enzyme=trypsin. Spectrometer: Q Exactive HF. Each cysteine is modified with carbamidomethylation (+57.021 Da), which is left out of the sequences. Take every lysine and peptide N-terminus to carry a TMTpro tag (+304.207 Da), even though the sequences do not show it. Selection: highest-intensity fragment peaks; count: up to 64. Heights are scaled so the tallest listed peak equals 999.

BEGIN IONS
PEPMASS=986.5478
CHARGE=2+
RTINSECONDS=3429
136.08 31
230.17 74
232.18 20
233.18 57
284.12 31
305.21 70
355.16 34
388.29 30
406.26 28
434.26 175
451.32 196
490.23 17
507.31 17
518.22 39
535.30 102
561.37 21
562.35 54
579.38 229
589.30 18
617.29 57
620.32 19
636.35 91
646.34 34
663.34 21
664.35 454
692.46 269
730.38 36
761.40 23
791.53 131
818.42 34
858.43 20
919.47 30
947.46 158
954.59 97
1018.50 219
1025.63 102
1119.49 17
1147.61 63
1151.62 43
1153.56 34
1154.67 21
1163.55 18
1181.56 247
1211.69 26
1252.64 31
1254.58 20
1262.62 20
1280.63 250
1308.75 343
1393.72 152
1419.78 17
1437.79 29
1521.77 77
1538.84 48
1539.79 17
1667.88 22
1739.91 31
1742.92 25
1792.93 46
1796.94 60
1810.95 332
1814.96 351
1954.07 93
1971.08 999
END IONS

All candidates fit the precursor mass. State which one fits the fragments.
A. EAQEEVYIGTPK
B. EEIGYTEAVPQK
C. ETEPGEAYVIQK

C fits best.

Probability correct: 0.99
Explained peaks:
ion	m/z
imm Y	136.08
EPG internal	284.12
whole tag	305.21
PGEA internal	355.16
a1	406.26
b1	434.26
y1	451.32
a2	507.31
PGEAY internal	518.22
b2	535.30
y2-18	561.37
y2-17	562.35
y2	579.38
PGEAYV internal	617.29
a3	636.35
b3-18	646.34
b3	664.35
y3	692.46
b4	761.40
y4	791.53
b5	818.42
a6	919.47
b6	947.46
y5	954.59
b7	1018.50
y6	1025.63
y7	1154.67
b8-18	1163.55
b8	1181.56
y8	1211.69
a9	1252.64
b9-18	1262.62
b9	1280.63
y9	1308.75
b10	1393.72
y10-18	1419.78
y10	1437.79
b11	1521.77
y11	1538.84